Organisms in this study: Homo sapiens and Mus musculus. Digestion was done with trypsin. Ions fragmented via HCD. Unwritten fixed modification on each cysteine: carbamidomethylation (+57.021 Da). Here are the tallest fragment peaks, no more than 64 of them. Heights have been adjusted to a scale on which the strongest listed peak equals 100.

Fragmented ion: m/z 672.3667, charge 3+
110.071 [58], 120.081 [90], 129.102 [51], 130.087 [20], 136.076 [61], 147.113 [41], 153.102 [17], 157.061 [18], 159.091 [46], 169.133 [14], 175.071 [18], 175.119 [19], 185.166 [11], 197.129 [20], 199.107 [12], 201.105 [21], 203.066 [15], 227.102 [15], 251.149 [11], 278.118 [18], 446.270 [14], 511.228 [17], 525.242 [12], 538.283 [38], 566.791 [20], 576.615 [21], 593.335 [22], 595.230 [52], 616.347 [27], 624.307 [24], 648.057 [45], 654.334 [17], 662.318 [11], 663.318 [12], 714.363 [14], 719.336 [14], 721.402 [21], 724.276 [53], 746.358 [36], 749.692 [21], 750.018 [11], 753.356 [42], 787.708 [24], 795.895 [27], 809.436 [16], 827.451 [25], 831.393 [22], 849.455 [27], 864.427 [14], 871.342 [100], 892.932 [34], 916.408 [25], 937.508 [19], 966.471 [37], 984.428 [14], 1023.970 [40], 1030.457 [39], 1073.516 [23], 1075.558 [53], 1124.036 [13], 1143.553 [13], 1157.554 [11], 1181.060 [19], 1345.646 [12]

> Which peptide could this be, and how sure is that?
EKLEDVLIPEQQFTLGR (confidence 99%)

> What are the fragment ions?
120.08 is immonium F, 175.12 is y1, 446.27 is y4, 538.28 is y9 2+, 593.34 is y5, 714.36 is b6, 721.40 is y6, 809.44 is b7-H2O, 827.45 is b7, 849.46 is y7, 1075.56 is y9

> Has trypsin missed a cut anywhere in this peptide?
1: after K2.

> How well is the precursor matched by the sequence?
Calculated m/z: 672.3651; error: +2.4 ppm.

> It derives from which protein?
Tyrosine-protein kinase receptor TYRO3 (TYRO3, Q06418, Homo sapiens), residues 506 to 522 (shared; other genes: 1).

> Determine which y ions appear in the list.
y1, y4, y5, y6, y7 and y9.